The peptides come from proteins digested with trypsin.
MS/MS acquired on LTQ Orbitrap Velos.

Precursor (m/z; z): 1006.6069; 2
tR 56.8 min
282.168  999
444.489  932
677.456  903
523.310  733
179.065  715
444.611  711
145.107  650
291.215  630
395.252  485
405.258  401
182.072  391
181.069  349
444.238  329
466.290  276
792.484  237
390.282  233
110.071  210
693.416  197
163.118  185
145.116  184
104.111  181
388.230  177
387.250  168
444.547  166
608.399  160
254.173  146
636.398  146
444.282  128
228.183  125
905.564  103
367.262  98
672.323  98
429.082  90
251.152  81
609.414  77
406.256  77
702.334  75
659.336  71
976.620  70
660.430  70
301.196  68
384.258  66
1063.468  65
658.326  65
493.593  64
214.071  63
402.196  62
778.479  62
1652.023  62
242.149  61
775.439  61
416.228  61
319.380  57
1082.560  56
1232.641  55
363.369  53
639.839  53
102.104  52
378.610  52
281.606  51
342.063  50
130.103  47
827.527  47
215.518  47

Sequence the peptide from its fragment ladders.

Since the precursor at m/z 1006.6069 has charge 2+, its neutral mass is 2011.199 Da.

y series, C-terminal end first, starting from the mass of water plus a proton (19.018):
y1 291.215: +272.197 = K(+144.10)
y2 405.258: +114.043 = N
y3 677.456: +272.198 = K(+144.10)
y4 792.484: +115.028 = D
y5 905.564: +113.080 = L/I
MH+ - last y ion: 1106.64 = a gap of unknown composition

b fragments, read from the N-terminus, starting with one proton (1.007):
b1 282.168: +281.161 = H with the terminal +144.10
b2 395.252: +113.084 = L/I
b3 466.290: +71.038 = A
b4 523.310: +57.020 = G
b5 636.398: +113.088 = L/I
b6 693.416: +57.018 = G

Given the precursor mass, the b ion at 693.416 and the y ion at 905.564 break bonds that are 414.23 apart: a gap of unknown composition

Sequence with mass gaps: [iTRAQ4plex]-HLAGLG[414.23]LDK[iTRAQ4plex]NK[iTRAQ4plex]. L is written for L/I.

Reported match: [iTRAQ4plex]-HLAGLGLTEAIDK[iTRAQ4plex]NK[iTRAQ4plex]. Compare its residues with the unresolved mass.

- LTEA: calculated 414.211, observed 414.23
Its calculated mass is 2011.179 Da, and the precursor gives 2011.199.

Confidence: 99%
Peak annotations: 282.168 [b1], 677.456 [y3], 523.310 [b4], 145.107 [cleaved tag], 291.215 [y1], 395.252 [b2], 405.258 [y2], 466.290 [b3], 792.484 [y4], 110.071 [immonium H], 693.416 [b6], 388.230 [y2-NH3], 387.250 [y2-H2O], 608.399 [a5], 254.173 [a1], 636.398 [b5], 905.564 [y5], 367.262 [a2], 406.256 [y2 iso1], 660.430 [y3-NH3], 242.149 [internal-LAG]